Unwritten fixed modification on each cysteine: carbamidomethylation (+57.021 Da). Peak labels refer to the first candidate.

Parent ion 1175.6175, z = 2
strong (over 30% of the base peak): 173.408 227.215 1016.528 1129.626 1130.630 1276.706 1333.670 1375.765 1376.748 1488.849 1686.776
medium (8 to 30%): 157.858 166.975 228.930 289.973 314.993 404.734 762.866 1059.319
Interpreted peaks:
| m/z | ion |
|---|---|
| 1129.626 | y10 |
| 1276.706 | y11 |
| 1375.765 | y12 |
| 1488.849 | y13 |
| 1130.630 | y10+i |
Rank 1: FGLEGAESAIVFLTEVLNEGVR
Confidence: possible
Observed mass: 2349.220 Da

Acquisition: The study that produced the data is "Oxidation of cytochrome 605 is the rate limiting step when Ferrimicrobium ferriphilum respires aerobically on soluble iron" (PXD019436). Sample species: Ferrimicrobium acidiphilum DSM 19497. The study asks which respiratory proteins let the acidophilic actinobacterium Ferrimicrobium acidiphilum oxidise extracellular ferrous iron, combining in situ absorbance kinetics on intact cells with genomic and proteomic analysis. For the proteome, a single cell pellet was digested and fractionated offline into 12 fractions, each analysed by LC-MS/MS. Recorded for this sample: strain: DSM 19497; material: cells. Proteins were digested with trypsin. Spectra from Orbitrap Fusion, fragmentation method HCD.